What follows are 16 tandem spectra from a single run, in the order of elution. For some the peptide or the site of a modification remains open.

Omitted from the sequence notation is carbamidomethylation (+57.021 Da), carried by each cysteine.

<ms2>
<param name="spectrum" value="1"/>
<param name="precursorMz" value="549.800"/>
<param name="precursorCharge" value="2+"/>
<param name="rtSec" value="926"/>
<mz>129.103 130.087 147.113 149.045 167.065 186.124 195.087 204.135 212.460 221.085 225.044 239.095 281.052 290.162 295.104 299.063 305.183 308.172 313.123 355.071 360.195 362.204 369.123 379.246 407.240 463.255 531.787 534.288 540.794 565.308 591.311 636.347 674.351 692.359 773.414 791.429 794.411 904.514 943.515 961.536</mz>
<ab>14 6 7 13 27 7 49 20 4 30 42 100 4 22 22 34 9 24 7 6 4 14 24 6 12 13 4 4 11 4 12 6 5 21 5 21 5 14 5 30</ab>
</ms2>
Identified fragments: y1-H2O = 129.103; y1-NH3 = 130.087; y1 = 147.113; y2-H2O = 186.124; b2 = 195.087; y2 = 204.135; b3-H2O = 290.162; y3 = 305.183; b3 = 308.172; b8-H2O²⁺ = 360.195; y4 = 362.204; a4 = 379.246; b4 = 407.240; y5 = 463.255; y6 = 534.288; precursor-H2O²⁺ = 540.794; b6 = 565.308; y7 = 591.311; b7 = 636.347; y8-H2O = 674.351; y8 = 692.359; y9-H2O = 773.414; y9 = 791.429; b9 = 794.411; y10 = 904.514; y11-H2O = 943.515; y11 = 961.536
Best hit: HGLVTGATGTGK (confidence 0.99)
PTMs: none | Formula: C46H79N15O16 | Intensity explained: 52% | Observed mass: 1097.585 Da

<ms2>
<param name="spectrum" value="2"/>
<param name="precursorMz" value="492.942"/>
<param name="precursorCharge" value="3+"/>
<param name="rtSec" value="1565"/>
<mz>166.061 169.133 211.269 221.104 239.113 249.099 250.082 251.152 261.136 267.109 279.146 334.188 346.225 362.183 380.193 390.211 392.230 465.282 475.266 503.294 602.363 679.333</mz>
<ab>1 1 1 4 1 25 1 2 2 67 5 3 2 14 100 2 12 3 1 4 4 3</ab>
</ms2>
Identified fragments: y3 = 390.211; y4 = 503.294; y5 = 602.363; b6 = 679.333
Best hit: LYHHGAPVVLSQR (confidence 0.90)
PTMs: none | Formula: C67H105N21O17 | Intensity explained: 5% | Observed mass: 1475.804 Da

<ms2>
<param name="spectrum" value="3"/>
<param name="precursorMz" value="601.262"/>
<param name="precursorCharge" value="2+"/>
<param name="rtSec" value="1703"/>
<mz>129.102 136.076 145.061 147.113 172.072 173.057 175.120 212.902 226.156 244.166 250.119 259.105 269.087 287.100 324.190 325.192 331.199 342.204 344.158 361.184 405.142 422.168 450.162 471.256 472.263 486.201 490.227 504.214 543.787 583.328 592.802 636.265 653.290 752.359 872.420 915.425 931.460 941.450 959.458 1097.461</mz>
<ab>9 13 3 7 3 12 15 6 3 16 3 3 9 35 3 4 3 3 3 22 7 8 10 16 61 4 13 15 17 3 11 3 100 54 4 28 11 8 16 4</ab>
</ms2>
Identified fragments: imm(Y) = 136.076; a2 = 145.061; GN internal = 172.072; b2 = 173.057; y1 = 175.120; a3 = 259.105; b3-H2O = 269.087; b3 = 287.100; y3-NH3 = 344.158; y3 = 361.184; a4 = 422.168; b4 = 450.162; y4 = 490.227; y5-NH3 = 636.265; y5 = 653.290; y6 = 752.359; y7 = 915.425
Best hit: DGNYVYEGER (confidence 0.99)
PTMs: none | Formula: C51H72N14O20 | Intensity explained: 59% | Observed mass: 1200.509 Da

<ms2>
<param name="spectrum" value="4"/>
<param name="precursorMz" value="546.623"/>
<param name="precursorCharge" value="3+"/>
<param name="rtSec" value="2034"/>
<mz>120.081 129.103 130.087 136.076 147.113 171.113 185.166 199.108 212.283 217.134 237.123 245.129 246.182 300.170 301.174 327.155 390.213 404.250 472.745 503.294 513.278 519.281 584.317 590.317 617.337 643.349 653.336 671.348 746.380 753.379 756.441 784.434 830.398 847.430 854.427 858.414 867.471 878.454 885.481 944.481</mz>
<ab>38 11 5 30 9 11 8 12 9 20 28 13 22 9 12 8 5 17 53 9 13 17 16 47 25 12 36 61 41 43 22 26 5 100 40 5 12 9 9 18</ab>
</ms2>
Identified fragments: y1-H2O = 129.103; y1-NH3 = 130.087; imm(Y) = 136.076; y1 = 147.113; y2 = 246.182; y4 = 404.250; b4 = 513.278; y5 = 519.281; b5 = 584.317; y6 = 590.317; a6 = 643.349; b6-H2O = 653.336; b6 = 671.348; b14²⁺ = 746.380; y7 = 753.379; a7 = 756.441; b7 = 784.434; y8 = 854.427; b8-H2O = 867.471; b8 = 885.481
Best hit: QRVEASITYADGTVK (confidence 0.99)
PTMs: none | Formula: C70H116N20O25 | Intensity explained: 55% | Observed mass: 1636.847 Da

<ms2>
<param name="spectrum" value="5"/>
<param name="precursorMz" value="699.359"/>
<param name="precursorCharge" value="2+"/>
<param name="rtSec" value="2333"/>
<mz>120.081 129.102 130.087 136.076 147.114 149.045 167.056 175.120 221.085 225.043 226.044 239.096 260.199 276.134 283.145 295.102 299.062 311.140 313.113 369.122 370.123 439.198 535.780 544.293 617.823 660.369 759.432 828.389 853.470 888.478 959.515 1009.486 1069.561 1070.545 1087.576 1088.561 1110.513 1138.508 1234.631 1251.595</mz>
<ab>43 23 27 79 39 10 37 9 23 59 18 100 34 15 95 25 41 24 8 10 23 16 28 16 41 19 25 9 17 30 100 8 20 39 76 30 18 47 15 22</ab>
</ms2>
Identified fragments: imm(F) = 120.081; y1-H2O = 129.102; y1-NH3 = 130.087; imm(Y) = 136.076; y1 = 147.114; y2 = 260.199; FQ internal = 276.134; a2 = 283.145; b2 = 311.140; b3 = 439.198; y9-NH3²⁺ = 535.780; y9²⁺ = 544.293; y10²⁺ = 617.823; y5 = 660.369; y6 = 759.432; y7 = 888.478; y8 = 959.515; b8 = 1009.486; y9-H2O = 1069.561; y9-NH3 = 1070.545; y9 = 1087.576; b9 = 1138.508; y10 = 1234.631; b10 = 1251.595
Best hit: YFQAEVRDELK (confidence 0.99)
PTMs: none | Formula: C63H96N16O20 | Intensity explained: 67% | Observed mass: 1396.703 Da

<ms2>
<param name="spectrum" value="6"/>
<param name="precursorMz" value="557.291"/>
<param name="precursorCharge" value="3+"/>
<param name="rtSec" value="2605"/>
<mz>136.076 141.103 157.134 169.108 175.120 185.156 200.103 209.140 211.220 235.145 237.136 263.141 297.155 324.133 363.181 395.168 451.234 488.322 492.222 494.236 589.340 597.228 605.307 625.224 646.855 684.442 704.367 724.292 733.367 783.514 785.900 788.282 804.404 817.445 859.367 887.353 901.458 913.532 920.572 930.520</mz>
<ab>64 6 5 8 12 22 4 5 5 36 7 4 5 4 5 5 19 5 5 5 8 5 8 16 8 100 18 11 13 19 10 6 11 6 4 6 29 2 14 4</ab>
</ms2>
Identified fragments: y1 = 175.120; y5-NH3²⁺ = 263.141; y15²⁺ = 785.900
Best hit: VISPDGDVTPFGVNPR (confidence 0.60)
Observed mass: 1668.851 Da

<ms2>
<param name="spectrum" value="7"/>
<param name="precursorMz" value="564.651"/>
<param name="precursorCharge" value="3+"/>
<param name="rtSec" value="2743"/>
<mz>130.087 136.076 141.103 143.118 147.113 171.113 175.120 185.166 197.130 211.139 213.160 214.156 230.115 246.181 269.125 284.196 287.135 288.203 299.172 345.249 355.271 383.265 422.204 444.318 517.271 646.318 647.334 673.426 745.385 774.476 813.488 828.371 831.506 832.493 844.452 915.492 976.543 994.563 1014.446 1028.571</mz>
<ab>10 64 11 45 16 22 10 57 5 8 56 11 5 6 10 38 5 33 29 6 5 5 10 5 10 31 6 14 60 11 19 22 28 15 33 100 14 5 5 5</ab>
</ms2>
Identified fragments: y1-NH3 = 130.087; imm(Y) = 136.076; a2 = 143.118; y1 = 147.113; b2 = 171.113; GTA internal = 230.115; y2 = 246.181; GGTA internal = 287.135; b3 = 299.172; y3 = 345.249; y4 = 444.318; y6 = 673.426; y7 = 774.476; y8-H2O = 813.488; y9-H2O = 976.543; y9 = 994.563
Best hit: AVQIGGTAYGTTQVVVK (confidence 0.99)
PTMs: none | Formula: C75H126N20O24 | Intensity explained: 32% | Observed mass: 1690.931 Da
Likely co-fragmented peptide: VLAVVENDLR (2+), giving y1 = 175.120; b2 = 213.160; b3 = 284.196; y2 = 288.203; b4 = 383.265; y4 = 517.271; y5 = 646.318; y6 = 745.385; y7 = 844.452; y8 = 915.492; y9 = 1028.571

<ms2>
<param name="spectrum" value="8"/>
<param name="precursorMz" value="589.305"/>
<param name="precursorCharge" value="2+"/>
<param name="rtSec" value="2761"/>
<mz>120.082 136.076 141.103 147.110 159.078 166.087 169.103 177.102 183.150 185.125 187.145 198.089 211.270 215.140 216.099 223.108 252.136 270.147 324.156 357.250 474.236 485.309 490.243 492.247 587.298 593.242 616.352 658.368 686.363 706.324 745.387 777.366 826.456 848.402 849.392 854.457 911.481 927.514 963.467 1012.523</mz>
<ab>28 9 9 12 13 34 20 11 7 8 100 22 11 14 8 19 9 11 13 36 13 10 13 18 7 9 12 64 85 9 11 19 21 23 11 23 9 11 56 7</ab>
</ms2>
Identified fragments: y1 = 147.110; a2 = 187.145; b2 = 215.140; y3 = 357.250; y5 = 485.309; y6 = 616.352; y7 = 745.387; y9 = 963.467
Best hit: TISMEMGAPIK (confidence 0.99)
PTMs: none | Formula: C50H88N12O16S2 | Intensity explained: 30% | Observed mass: 1176.595 Da

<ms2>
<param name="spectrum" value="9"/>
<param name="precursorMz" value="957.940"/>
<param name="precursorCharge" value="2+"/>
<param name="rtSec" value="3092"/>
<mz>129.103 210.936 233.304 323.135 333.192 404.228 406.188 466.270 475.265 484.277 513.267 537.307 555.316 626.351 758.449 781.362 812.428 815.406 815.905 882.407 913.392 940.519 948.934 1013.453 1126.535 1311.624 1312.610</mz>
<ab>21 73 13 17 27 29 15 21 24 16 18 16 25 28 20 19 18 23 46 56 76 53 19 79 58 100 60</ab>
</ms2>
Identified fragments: y3 = 406.188; y6 = 781.362; y7 = 882.407; precursor-H2O²⁺ = 948.934; y8 = 1013.453; y9 = 1126.535; y11 = 1311.624
Best hit: GTSDDKGQLMTFVEACR (confidence 0.90)
PTMs: only the fixed ones | Formula: C78H127N23O29S2 | Intensity explained: 36% | Observed mass: 1913.865 Da

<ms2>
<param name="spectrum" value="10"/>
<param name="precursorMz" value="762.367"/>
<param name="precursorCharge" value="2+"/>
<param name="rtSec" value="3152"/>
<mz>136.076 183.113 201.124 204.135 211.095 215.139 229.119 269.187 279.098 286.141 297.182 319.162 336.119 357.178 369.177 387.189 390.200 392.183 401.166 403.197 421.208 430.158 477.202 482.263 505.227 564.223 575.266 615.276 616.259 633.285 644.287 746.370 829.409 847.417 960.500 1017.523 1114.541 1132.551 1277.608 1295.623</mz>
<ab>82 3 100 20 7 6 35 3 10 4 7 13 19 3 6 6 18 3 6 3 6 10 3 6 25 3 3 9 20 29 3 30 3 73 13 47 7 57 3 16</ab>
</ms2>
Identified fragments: imm(Y) = 136.076; a2 = 201.124; y2 = 204.135; LT internal = 215.139; b2 = 229.119; YD internal = 279.098; DGL internal = 286.141; y3 = 319.162; YDG internal = 336.119; IQD internal = 357.178; DGLT internal = 387.189; y4 = 390.200; b3 = 392.183; QDAD internal = 430.158; y5 = 505.227; y6-H2O = 615.276; y6-NH3 = 616.259; y6 = 633.285; y7 = 746.370; y8-H2O = 829.409; y8 = 847.417; y9 = 960.500; y10 = 1017.523; y11-H2O = 1114.541; y11 = 1132.551; y12-H2O = 1277.608; y12 = 1295.623
Best hit: DLYDGLTIQDADGK (confidence 0.99)
PTMs: none | Formula: C65H102N16O26 | Intensity explained: 92% | Observed mass: 1522.719 Da

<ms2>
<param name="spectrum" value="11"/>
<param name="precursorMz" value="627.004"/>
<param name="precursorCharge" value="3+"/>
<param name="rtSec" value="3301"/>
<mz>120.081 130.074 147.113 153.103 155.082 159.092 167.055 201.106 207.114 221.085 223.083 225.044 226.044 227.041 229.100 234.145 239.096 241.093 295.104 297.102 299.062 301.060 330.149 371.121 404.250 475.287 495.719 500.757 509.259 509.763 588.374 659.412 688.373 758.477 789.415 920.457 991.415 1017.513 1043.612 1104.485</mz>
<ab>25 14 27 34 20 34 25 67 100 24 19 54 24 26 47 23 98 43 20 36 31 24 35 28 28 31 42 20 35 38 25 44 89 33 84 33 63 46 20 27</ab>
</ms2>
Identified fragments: y1 = 147.113; y2 = 234.145; y4 = 404.250; y5 = 475.287; b10-H2O²⁺ = 495.719; y6 = 588.374; y7 = 659.412; y8 = 758.477; b10-NH3 = 991.415; y11 = 1043.612
Best hit: QAIDEAHAGDIVAIAGLSK (confidence 0.90)
PTMs: none | Formula: C81H135N23O28 | Intensity explained: 22% | Observed mass: 1877.990 Da

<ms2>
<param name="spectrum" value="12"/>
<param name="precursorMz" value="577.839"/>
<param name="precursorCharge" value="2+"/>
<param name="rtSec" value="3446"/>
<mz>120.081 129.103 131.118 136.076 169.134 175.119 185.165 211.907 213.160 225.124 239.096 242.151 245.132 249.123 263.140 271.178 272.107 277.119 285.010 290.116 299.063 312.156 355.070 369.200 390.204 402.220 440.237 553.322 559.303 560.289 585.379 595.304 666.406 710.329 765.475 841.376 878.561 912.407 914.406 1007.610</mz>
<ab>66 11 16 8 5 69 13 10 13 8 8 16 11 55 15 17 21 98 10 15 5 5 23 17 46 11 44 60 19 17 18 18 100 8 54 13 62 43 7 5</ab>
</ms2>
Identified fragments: imm(F) = 120.081; y1 = 175.119; LV-CO internal = 185.165; LV internal = 213.160; LAG internal = 242.151; a2 = 249.123; b2 = 277.119; y3 = 369.200; b3 = 390.204; y4 = 440.237; y5 = 553.322; y6 = 666.406; y7 = 765.475; y8 = 878.561; y9 = 1007.610
Best hit: FELVLLAGHR (confidence 0.99)
PTMs: none | Formula: C54H87N15O13 | Intensity explained: 68% | Observed mass: 1153.663 Da

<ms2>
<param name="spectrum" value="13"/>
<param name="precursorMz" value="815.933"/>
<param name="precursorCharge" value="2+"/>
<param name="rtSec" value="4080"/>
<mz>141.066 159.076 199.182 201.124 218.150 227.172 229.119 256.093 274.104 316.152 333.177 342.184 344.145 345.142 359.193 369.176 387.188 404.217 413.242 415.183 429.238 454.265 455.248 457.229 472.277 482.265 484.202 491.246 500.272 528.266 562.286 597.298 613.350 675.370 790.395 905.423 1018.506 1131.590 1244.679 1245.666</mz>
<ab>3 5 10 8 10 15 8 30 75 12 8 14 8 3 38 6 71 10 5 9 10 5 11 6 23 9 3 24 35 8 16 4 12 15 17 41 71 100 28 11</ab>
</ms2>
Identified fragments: b2-H2O = 141.066; b2 = 159.076; y2-NH3 = 201.124; y2 = 218.150; DL internal = 229.119; b3-H2O = 256.093; b3 = 274.104; y3-NH3 = 316.152; y3 = 333.177; IDD internal = 344.145; ASAD internal = 345.142; a4 = 359.193; b4-H2O = 369.176; b4 = 387.188; y4 = 404.217; DDLA internal = 415.183; SDLI internal = 429.238; IIDD internal = 457.229; a5 = 472.277; b5-H2O = 482.265; y5 = 491.246; b5 = 500.272; y6 = 562.286; y7 = 675.370; y8 = 790.395; y9 = 905.423; y10 = 1018.506; y11 = 1131.590; y12 = 1244.679
Best hit: ASDLIIIDDLASADAK (confidence 0.99)
PTMs: none | Formula: C70H119N17O27 | Intensity explained: 88% | Observed mass: 1629.851 Da

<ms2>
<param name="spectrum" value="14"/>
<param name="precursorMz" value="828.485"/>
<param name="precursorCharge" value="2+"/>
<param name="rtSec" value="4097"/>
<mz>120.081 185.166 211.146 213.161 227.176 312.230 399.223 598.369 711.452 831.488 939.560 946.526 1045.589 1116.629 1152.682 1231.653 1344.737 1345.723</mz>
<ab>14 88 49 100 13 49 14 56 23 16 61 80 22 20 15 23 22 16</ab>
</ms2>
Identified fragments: a2 = 185.166; b2 = 213.161; b3 = 312.230; VLDA internal = 399.223; y9 = 831.488; y10 = 946.526; y11 = 1045.589; y12 = 1116.629; y13 = 1231.653; y14 = 1344.737
Best hit: VIVLDAVDTAAAASLVK (confidence 0.90)
PTMs: none | Formula: C74H130N18O24 | Intensity explained: 64% | Observed mass: 1654.955 Da
Likely co-fragmented peptide: FINENVLDIPNIVR (2+), giving y5 = 598.369; y6 = 711.452; y8 = 939.560; y10 = 1152.682

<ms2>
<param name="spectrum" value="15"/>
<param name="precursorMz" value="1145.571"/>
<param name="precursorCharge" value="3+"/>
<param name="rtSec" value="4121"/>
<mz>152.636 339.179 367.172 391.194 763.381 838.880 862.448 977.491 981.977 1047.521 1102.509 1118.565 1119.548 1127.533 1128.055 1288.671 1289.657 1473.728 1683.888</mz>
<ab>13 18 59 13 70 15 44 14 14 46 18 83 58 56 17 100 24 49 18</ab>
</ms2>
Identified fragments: a4 = 339.179; b4 = 367.172; y3 = 391.194; y7 = 763.381; b17-H2O²⁺ = 838.880; y8 = 862.448; y10 = 1047.521; b23²⁺ = 1102.509; y11 = 1118.565; y13 = 1288.671; y17 = 1683.888
Best hit: TAGHPEYGHAAGIETTTGPLGQGIANAVGMAISER (confidence 0.90)
PTMs: none | Formula: C146H232N44O50S | Intensity explained: 66% | Observed mass: 3433.691 Da

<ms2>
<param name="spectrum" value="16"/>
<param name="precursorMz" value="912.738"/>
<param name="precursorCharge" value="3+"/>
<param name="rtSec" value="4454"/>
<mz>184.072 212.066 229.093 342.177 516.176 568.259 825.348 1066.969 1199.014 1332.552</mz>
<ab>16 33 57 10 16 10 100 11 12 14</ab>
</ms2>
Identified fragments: b2-NH3 = 212.066; b2 = 229.093; b3 = 342.177; PCEE internal = 516.176; y4 = 568.259; y6 = 825.348; y17²⁺ = 1066.969; y10 = 1332.552
Best hit: NNLDFASNFLHMCFTVPCEEYK (confidence 0.90)
PTMs: only the fixed ones | Formula: C121H174N30O37S3 | Intensity explained: 90% | Observed mass: 2735.192 Da

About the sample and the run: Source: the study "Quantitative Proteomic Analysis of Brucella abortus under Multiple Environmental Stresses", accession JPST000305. The sample material stems from Brucella abortus. Sample details: strain: 104-M; material: cells. The digestion used trypsin. Source instrument: Q Exactive.